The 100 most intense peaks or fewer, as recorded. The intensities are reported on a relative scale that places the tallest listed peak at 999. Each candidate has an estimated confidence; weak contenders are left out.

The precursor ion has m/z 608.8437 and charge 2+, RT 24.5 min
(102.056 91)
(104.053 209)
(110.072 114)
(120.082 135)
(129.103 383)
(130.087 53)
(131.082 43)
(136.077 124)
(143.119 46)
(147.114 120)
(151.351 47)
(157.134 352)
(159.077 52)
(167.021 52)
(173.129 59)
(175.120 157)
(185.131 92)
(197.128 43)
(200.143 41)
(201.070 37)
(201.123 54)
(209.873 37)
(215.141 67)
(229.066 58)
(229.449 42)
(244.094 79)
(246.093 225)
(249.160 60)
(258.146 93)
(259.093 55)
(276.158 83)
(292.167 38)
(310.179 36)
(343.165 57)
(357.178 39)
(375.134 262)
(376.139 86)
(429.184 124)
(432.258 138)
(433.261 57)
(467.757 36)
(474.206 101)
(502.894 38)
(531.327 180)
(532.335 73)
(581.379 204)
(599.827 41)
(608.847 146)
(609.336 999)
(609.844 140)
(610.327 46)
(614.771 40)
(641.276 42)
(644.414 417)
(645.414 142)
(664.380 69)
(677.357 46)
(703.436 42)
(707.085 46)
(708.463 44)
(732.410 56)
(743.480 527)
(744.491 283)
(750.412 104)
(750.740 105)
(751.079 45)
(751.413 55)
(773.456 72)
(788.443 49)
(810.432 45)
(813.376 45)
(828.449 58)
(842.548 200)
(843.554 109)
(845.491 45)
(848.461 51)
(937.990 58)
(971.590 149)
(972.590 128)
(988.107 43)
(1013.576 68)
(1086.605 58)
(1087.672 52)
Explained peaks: 743.48 (y7) | 644.41 (y6) | 375.13 (b3) | 246.09 (b2) | 104.05 (immonium M) | 842.55 (y8) | 531.33 (y5) | 175.12 (y1) | 971.59 (y9) | 645.41 (y6 13C) | 432.26 (y4) | 972.59 (y9 13C) | 843.55 (y8 13C) | 474.21 (b4) | 258.15 (int VSA) | 102.06 (immonium E) | 376.14 (b3 13C) | 532.34 (y5 13C) | 229.07 (b2-NH3) | 433.26 (y4 13C) | 343.17 (int NEV)
ID: MNEVVIVSAVR - 99%
Elemental formula: C52H93N15O16S; Explained intensity: 37%; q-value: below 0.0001; Source protein: Acetyl-CoA acetyltransferase (DEACI_1120, A0A8S0XVR6)

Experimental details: In terms of species, the sample is from Acididesulfobacillus acetoxydans. The sample: strain: DSM 29876; material: cells; medium: anoxic basal medium with glycerol and yeast extract; time: mid-exponential phase; treatment: nitrate as electron acceptor (20 mM nitrate). Digestion: trypsin. Setup: Orbitrap Exploris 480, HCD.